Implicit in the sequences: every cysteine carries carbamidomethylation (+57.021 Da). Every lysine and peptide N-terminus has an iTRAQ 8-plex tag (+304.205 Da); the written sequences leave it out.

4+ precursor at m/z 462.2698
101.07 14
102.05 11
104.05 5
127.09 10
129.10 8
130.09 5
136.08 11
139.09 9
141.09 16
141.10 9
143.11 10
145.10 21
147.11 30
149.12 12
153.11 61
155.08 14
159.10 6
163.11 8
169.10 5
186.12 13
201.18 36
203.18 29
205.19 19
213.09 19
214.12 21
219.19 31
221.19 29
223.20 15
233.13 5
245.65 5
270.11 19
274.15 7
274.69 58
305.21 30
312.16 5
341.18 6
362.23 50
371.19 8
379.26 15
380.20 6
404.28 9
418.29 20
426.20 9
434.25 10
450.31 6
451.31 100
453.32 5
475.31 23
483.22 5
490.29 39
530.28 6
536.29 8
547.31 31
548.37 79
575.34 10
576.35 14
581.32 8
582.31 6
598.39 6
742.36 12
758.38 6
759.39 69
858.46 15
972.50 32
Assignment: GQGPDVNVNLPK [firm]
Calculated mass: 1845.0570 Da
Share of listed intensity explained: 45%
Organism: Capra hircus
Order not fixed by the main ion series: P4-D5, V8-L10
Peak identities: Q immonium 101.07; int. GPD 270.11; y2^2 274.69; tag ion 305.21; b1 362.23; y1 451.31; b2 490.29; b3 547.31; y2 548.37; b5-NH3 742.36; b5 759.39; b6 858.46; b7 972.50

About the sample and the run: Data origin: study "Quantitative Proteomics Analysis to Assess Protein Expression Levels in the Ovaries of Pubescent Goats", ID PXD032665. The sample is from Capra hircus. Sample details: strain: Anhui white goat; material: ovary; itraq mix: prepubertal and pubertal ovaries. Digestion protease: trypsin. Spectra from Q Exactive HF.